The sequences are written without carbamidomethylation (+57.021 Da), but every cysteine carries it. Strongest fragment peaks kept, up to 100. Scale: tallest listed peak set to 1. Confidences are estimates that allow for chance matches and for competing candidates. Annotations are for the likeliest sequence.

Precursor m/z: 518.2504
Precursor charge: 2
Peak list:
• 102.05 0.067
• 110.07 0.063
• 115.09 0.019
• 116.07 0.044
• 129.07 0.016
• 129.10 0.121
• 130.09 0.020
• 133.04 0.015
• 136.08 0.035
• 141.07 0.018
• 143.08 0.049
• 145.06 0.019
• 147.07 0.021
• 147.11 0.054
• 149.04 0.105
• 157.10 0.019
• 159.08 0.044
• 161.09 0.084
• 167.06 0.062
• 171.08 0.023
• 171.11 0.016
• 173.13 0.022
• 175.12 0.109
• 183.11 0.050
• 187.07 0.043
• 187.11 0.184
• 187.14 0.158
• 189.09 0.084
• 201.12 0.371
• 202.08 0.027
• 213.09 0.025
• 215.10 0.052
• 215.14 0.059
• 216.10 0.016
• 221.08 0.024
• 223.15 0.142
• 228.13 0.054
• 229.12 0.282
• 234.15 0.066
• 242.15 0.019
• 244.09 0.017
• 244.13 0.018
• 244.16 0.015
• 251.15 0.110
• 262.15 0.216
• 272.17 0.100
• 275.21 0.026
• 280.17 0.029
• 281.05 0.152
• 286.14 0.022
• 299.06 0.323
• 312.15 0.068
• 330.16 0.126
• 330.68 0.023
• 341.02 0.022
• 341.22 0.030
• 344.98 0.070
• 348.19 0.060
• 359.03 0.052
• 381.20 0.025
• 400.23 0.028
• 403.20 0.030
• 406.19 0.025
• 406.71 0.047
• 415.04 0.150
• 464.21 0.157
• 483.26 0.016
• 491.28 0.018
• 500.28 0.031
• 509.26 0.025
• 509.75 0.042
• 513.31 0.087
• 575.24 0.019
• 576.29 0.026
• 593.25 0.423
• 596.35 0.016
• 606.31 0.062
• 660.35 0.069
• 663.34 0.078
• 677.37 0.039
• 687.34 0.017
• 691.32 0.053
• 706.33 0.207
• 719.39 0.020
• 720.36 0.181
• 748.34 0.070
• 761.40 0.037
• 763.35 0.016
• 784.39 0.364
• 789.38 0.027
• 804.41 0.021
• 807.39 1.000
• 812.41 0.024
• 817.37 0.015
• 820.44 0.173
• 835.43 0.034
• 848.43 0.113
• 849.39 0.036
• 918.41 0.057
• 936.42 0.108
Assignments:
y1 +R 175.12
y2 +S 262.15
y4 +SD 464.21
y5 +E 593.25
y6 +I 706.33
y7 +T 807.39
y8 +E 936.42
b2 +VE 229.12
b3 +T 330.16
y5-H2O 575.24
y7-H2O 789.38
y8-H2O 918.41
b3-H2O 312.15
a2 201.12
E immonium 102.05
Peptide matches:
1) VETIESDSR [99%]
Mods: none
Formula: C41H70N12O19
Calculated monoisotopic mass: 1034.4880 Da
Matched intensity: 40%
Backbone bonds with an ion: 7 of 8
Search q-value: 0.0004
Precursor neutral mass: 1034.486 Da
Residues whose order the peaks leave open: S6-D7

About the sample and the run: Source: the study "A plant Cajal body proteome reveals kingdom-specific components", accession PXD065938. The biological material was derived from Nicotiana benthamiana. Sample conditions: material: leaf nuclear fractions and isolated Cajal bodies; extract: fluorescence-activated sorted nuclei and particles, crosslink reversed; method: label-free, Orbitrap Exploris 480, top20 HCD; pooled peak list. Digestion of the proteins employed trypsin. Processing: isotope clusters collapsed and converted to charge 1; other peaks left as measured.